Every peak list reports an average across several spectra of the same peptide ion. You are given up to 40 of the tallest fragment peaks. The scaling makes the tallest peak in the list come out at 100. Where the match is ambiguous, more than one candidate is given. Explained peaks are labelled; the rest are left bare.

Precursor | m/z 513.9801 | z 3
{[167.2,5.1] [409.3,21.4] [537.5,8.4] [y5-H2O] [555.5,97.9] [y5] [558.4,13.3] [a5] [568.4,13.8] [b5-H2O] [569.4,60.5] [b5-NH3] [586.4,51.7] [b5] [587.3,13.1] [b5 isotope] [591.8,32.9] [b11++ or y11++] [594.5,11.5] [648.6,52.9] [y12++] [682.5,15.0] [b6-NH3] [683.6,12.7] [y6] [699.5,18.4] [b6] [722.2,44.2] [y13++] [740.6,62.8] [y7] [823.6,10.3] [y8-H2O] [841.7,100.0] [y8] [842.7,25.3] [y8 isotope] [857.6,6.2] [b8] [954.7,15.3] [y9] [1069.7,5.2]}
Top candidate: PFLNNLTGKPVIVK
Confidence in the match: almost certain
Elemental formula: C73H122N18O18 | Calculated mass: 1538.9184 Da | Bond coverage: 7 of 13

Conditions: The sample was obtained from Zea mays. The experiment used HCD for fragmentation. MS2 resolution: low (0.5 m/z tolerance).